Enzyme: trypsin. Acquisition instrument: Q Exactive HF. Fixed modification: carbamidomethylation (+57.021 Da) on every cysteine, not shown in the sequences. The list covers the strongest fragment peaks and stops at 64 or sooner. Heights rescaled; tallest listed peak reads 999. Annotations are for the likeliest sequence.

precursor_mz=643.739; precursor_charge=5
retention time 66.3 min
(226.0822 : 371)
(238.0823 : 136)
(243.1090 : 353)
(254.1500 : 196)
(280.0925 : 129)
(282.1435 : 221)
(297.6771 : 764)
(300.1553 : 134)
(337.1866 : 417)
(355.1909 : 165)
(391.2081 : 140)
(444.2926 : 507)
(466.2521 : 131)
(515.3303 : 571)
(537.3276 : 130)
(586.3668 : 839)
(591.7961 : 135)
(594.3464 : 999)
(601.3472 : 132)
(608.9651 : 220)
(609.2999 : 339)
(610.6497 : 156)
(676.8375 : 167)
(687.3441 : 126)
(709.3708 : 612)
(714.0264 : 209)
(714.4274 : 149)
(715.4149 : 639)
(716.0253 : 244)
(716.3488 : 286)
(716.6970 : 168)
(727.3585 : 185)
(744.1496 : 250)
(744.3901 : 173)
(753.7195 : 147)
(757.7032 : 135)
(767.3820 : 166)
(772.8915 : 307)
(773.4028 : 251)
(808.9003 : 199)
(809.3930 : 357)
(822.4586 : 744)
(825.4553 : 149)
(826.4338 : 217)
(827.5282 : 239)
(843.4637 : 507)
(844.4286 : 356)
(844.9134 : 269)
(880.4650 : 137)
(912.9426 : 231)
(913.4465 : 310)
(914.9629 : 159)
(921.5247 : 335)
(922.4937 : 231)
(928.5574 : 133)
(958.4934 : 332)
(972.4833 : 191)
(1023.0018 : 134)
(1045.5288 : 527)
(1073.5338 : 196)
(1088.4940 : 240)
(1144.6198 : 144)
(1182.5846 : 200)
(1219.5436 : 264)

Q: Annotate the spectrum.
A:
* 226.0822 = b2-NH3
* 243.1090 = b2
* 391.2081 = internal AYR
* 444.2926 = y4
* 515.3303 = y5
* 586.3668 = y6
* 591.7961 = y11++
* 715.4149 = y7
* 716.0253 = y20+++
* 753.7195 = y21+++
* 772.8915 = y14++
* 825.4553 = y8-H2O
* 826.4338 = b7-NH3
* 914.9629 = y17++
* 958.4934 = y9
* 972.4833 = y18++
* 1023.0018 = y19++
* 1045.5288 = y10
* 1073.5338 = y20++
* 1182.5846 = y11

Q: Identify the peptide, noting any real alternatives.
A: NQAYRPLLLTTDNGIKAYHSDQEAAGLVR
How sure: very high, 99%
Probably co-isolated: EGLMTTIHAYTGDQMVLDGPHRK, charge 4, m/z 643.32; its peaks: b3 300.1553, y4 537.3276, y5 594.3464, y6 709.3708, y7 822.4586, y8 921.5247